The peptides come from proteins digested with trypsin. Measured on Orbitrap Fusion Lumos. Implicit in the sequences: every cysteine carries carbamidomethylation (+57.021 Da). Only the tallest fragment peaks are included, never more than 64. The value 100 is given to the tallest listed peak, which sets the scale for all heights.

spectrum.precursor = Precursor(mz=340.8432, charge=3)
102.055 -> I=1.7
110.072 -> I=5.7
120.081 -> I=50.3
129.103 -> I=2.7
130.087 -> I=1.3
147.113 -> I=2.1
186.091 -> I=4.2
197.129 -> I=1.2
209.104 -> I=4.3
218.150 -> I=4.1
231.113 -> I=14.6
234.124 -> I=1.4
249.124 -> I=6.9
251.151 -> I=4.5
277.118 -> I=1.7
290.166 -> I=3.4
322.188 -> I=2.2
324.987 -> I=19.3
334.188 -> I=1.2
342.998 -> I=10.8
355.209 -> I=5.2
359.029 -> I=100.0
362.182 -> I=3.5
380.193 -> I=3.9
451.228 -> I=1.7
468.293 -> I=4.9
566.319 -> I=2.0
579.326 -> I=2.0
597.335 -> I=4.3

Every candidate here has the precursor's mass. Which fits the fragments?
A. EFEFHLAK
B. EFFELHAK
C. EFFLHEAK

B. Tally of matched b and y ions: 4 for A, 6 for B and 4 for C.

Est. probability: 99%
Fragment assignments: 147.11 (y1) | 218.15 (y2) | 355.21 (y3) | 468.29 (y4) | 597.34 (y5) | 277.12 (b2) | 129.10 (y1-H2O) | 130.09 (y1-NH3) | 579.33 (y5-H2O) | 290.17 (y5-H2O++) | 102.06 (a1) | 249.12 (a2) | 322.19 (internal-LHA) | 362.18 (internal-ELH-H2O) | 380.19 (internal-ELH) | 451.23 (internal-ELHA) | 110.07 (Imm-H) | 120.08 (Imm-F)